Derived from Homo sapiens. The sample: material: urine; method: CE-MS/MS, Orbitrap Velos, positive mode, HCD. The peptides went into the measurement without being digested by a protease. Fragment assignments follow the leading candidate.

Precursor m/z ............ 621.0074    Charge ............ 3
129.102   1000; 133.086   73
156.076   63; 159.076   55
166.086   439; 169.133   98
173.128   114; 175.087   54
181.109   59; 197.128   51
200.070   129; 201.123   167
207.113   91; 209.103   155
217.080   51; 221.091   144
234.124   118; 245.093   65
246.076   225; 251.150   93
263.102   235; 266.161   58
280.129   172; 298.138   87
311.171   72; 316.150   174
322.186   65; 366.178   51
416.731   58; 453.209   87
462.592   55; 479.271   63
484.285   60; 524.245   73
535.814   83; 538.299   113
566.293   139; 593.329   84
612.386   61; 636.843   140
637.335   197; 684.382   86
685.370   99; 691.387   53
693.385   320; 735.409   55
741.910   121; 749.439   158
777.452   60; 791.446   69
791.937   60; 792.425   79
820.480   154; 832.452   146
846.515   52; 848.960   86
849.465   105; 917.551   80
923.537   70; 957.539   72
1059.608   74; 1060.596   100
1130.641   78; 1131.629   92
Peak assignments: 166.09 is y1 +F, 280.13 is y2 +N, 201.12 is b2 +LS, 316.15 is b3 +D, 566.29 is b5 +LH, 637.34 is b6 +A, 693.39 is b12 2+, 741.91 is b13 2+ +P, 791.45 is b14 2+ +V, 263.10 is y2-NH3, 298.14 is b3-H2O, 684.38 is b12-H2O 2+, 173.13 is a2, 538.30 is a5, 311.17 is int PVN, 322.19 is int LHA, 366.18 is int DLH, 453.21 is int SDLH, 484.29 is int LRVD
Peptide: LSDLHAHKLRVDPVNF
Probability: 99%
Error: -0.1 ppm | Matched intensity: 36% | Bonds covered: 8 of 15 | Observed mass: 1860.000 Da | Stretches of unproven order: L1-S2, L4-H5, H7-D12